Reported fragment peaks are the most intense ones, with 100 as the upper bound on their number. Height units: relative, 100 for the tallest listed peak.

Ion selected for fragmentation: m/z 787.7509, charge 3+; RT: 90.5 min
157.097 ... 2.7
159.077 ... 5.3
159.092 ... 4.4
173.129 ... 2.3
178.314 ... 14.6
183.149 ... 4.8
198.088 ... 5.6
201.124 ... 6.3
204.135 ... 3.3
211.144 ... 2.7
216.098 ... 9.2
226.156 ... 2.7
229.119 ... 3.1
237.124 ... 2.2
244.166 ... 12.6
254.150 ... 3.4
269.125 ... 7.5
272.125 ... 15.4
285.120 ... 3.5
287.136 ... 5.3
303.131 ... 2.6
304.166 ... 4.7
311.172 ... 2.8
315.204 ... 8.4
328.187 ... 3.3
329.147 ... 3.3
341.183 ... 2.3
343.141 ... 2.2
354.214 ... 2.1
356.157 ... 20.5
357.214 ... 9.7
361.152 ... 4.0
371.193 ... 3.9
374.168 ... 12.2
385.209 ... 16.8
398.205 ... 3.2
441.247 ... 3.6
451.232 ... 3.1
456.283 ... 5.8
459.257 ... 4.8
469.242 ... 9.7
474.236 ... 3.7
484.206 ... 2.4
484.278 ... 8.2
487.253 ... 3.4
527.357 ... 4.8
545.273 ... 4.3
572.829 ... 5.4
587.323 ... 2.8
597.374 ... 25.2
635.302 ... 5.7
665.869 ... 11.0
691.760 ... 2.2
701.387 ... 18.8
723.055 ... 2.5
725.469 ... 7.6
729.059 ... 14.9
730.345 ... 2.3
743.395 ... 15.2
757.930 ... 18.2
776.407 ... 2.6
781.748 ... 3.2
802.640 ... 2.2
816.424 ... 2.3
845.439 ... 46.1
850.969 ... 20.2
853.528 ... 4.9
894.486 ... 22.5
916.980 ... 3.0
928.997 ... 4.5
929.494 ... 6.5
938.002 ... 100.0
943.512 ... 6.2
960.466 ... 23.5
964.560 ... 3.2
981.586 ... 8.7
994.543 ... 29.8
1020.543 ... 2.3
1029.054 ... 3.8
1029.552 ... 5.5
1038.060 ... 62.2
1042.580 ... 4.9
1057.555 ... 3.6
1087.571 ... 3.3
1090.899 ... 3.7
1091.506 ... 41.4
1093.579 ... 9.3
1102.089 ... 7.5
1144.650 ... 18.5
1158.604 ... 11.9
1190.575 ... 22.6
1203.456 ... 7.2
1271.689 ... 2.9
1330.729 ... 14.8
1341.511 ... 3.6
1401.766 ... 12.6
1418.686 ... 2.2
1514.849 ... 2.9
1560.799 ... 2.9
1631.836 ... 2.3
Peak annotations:
| m/z | ion |
|---|---|
| 244.17 | y2 +PK |
| 315.20 | y3 +A |
| 597.37 | y6 +PGK |
| 725.47 | y7 +K |
| 853.53 | y8 +Q |
| 981.59 | y9 +Q |
| 1144.65 | y10 +Y |
| 572.83 | y10++ |
| 1330.73 | y11 +W |
| 665.87 | y11++ |
| 1401.77 | y12 +A |
| 701.39 | y12++ |
| 1514.85 | y13 +L |
| 757.93 | y13++ |
| 850.97 | y14++ +W |
| 894.49 | y15++ +S |
| 938.00 | y16++ +S |
| 994.54 | y17++ +I |
| 1038.06 | y18++ +S |
| 1102.09 | y19++ +Q |
| 159.08 | b2 +AS |
| 287.14 | b3 +Q |
| 374.17 | b4 +S |
| 487.25 | b5 +I |
| 226.16 | y2-H2O |
| 964.56 | y9-NH3 |
| 929.00 | y16-H2O++ |
| 929.49 | y16-NH3++ |
| 1029.05 | y18-H2O++ |
| 1029.55 | y18-NH3++ |
| 1093.58 | y19-NH3++ |
| 269.13 | b3-H2O |
| 356.16 | b4-H2O |
| 469.24 | b5-H2O |
| 459.26 | a5 |
| 781.75 | precursor-H2O+++ |
| 173.13 | SI-CO internal |
| 198.09 | SQ-H2O internal |
| 201.12 | SI internal |
| 216.10 | SQ internal |
| 285.12 | SQS-H2O internal |
| 303.13 | SQS internal |
| 343.14 | SSW-H2O internal |
| 354.21 | QKP internal |
| 361.15 | SSW internal |
| 474.24 | ISSW internal |
| 159.09 | imm W |
Best hit: ASQSISSWLAWYQQKPGKAPK
Confidence: 99%
Other contenders: none
Share of listed intensity explained: 60% | Cleavages seen: 16 of 20 | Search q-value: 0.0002 | Source protein: Immunoglobulin kappa variable 1-5 (IGKV1-5, P01602) | Protein positions: 47-67 | Measured neutral mass: 2360.231 Da
Looks chimeric with: GVDIVMDPLGGSDTAK (2+, m/z 787.89): b2 157.10, b3 272.13, b4 385.21, b5 484.28, y7 635.30, b7 730.35, y9 845.44, y10 960.47, y11 1091.51, y12 1190.58, y14 1418.69

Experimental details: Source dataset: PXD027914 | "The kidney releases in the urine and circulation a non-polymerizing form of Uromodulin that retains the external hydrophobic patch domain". The sample comes from Homo sapiens. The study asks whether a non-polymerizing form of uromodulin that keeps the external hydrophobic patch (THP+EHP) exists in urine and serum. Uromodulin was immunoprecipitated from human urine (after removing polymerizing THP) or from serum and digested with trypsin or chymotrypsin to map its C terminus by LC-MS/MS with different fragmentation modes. Recorded for this sample: method: Orbitrap Fusion Lumos, trypsin digest, EThcD. Digestion enzyme: trypsin. Acquired with HCD fragmentation.